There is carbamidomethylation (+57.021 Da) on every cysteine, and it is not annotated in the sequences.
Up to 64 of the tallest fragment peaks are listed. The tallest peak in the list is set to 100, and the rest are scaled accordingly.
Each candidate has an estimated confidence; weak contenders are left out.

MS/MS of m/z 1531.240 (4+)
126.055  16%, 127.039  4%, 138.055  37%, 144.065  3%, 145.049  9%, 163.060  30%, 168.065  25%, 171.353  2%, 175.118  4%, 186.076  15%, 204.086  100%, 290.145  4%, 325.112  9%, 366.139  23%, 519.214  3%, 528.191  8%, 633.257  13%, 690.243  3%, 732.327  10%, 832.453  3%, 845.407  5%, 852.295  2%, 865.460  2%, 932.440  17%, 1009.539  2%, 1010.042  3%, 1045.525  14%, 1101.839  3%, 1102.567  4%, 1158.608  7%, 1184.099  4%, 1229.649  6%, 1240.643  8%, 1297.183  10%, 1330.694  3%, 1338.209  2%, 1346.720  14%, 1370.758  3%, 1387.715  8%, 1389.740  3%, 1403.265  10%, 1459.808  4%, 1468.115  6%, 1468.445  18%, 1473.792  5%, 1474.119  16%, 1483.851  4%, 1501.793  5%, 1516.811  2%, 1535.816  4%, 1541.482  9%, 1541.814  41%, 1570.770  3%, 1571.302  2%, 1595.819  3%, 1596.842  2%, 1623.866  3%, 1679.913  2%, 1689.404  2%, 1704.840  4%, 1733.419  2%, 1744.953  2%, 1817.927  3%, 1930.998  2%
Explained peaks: 175.118 y1, 290.145 y2, 519.214 y4, 633.257 y5, 732.327 y6, 845.407 y7, 932.440 y8, 1045.525 y9, 1158.608 y10, 1229.649 y11, 1330.694 y12, 1387.715 y13, 832.453 b7, 1370.758 b12, 1483.851 b13, 1009.539 b18^2+, 1102.567 b20^2+, 1184.099 b21^2+, 1240.643 b22^2+, 1297.183 b23^2+, 1346.720 b24^2+, 1403.265 b25^2+, 1459.808 b26^2+, 1516.811 b27^2+, 1596.842 y15-H2O, 1679.913 y31-H2O^2+, 1338.209 b24-NH3^2+, 138.055 ox HexNAc fragment, 144.065 ox HexNAc fragment, 168.065 ox HexNAc-2H2O, 186.076 ox HexNAc-H2O, 204.086 ox HexNAc, 366.139 ox HexHexNAc, 528.191 ox Hex2HexNAc, 1473.792 Y0^3+, 1541.482 Y1^3+, 1010.042 b18^2+ 13C, 1474.119 Y0^3+ 13C, 1541.814 Y1^3+ 13C
Candidate: ILEFNSKPNTLLLPNHADADYLIVILN[Glycan:HexNAc2Hex8]GTAILSLVNNDDR
Match confidence: good, 90%
Monoisotopic mass: 6120.9299 Da | Share of listed intensity explained: 76% | Cleavages seen: 23 of 39 | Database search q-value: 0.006 | Observed mass: 6120.931 Da | Residues whose order the peaks leave open: I1-K7, P8-L12, P14-D18, A19-D20, N37-D38

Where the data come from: Sample details: organism: Glycine max; material: soybean protein isolate; extract: alkaline extraction, acid precipitation, soluble at pH 7.2, ultrafiltration 3 kDa. Cleaved with trypsin. Fragment spectra were generated by HCD and measured on Orbitrap Exploris 480.